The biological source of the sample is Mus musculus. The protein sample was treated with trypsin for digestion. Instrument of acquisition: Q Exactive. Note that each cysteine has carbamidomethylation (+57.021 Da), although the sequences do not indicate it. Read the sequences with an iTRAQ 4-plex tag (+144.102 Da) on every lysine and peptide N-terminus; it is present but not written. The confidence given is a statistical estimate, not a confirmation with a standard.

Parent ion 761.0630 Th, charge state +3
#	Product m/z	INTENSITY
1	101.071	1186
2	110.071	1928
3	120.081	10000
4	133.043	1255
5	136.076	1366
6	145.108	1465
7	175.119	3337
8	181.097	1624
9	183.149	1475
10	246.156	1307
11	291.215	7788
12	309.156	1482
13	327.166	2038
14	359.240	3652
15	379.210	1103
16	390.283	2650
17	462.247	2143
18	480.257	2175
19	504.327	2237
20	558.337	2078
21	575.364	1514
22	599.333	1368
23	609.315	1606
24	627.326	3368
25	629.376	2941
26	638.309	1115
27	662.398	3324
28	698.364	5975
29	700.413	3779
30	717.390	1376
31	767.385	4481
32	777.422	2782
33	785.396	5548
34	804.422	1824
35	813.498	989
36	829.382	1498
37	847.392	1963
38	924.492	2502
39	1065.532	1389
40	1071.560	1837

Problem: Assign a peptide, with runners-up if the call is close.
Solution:
1. SFTFASPTQVFFDSANVK (prob. 0.99)

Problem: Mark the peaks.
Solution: 291.22 y1, 390.28 y2, 504.33 y3, 575.36 y4, 662.40 y5, 777.42 y6, 924.49 y7, 1071.56 y8, 379.21 b2, 480.26 b3, 627.33 b4, 698.36 b5, 785.40 b6, 558.34 y4-NH3, 462.25 b3-H2O, 609.32 b4-H2O, 767.39 b6-H2O, 599.33 a4, 309.16 int(PTQ-H2O), 327.17 int(PTQ), 101.07 immonium Q, 120.08 immonium F, 145.11 tag ion